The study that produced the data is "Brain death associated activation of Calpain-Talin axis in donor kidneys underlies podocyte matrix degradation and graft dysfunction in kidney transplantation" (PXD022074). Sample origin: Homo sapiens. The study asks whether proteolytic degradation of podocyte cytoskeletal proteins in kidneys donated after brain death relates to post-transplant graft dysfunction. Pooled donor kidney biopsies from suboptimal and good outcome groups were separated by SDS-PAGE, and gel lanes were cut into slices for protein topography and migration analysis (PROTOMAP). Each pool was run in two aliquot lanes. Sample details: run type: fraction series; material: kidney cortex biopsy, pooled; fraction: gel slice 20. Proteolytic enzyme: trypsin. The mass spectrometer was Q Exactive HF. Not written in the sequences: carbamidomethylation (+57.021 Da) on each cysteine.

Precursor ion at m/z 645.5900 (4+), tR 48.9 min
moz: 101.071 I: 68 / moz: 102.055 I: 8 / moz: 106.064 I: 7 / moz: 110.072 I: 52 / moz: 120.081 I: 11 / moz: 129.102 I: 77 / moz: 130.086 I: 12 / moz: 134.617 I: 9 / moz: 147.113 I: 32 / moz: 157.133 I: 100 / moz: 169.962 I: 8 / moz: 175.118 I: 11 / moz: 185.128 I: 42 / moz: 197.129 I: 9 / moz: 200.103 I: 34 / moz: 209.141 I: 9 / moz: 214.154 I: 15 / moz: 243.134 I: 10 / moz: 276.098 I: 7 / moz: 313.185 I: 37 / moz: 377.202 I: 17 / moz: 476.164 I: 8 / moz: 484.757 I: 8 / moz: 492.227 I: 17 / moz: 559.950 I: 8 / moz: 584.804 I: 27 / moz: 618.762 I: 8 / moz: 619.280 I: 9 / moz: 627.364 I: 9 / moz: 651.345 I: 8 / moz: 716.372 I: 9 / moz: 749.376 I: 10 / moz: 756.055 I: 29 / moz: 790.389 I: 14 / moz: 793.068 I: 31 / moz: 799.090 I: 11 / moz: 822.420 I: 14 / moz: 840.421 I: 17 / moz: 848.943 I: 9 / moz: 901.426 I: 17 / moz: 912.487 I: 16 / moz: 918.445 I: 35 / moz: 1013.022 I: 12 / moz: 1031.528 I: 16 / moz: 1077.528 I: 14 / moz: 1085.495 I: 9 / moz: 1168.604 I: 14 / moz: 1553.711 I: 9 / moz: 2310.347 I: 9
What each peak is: y1+ +K = 147.113, y3+ +TE = 377.202, y4+ +D = 492.227, y7+ +NAI = 790.389, y8+ +Q = 918.445, y9+ +I = 1031.528, y10+ +H = 1168.604, y10++ = 584.804, y13++ +SIQ[Deamidated] = 749.376, y15++ +QA = 848.943, y18++ +EAK = 1013.022, y19++ +E = 1077.528, y21+++ +QL = 799.090, b2+ +LA = 185.128, b3+ +Q = 313.185, y1-H2O+ = 129.102, y1-NH3+ = 130.086, y8-NH3+ = 901.426, y15-NH3++ = 840.421, a2+ = 157.133, internal AQ = 200.103, internal LE = 243.134, Q immonium = 101.071, E immonium = 102.055, H immonium = 110.072
Likeliest peptide: LAQLEEAKQASIQ[Deamidated]HIQNAIDTEK (medium); LAQLEEAKQ[Deamidated]ASIQHIQNAIDTEK (very low); LAQLEEAKQASIQHIQNAIDTEK at M+1 (very low)
Precursor neutral mass: 2578.331 Da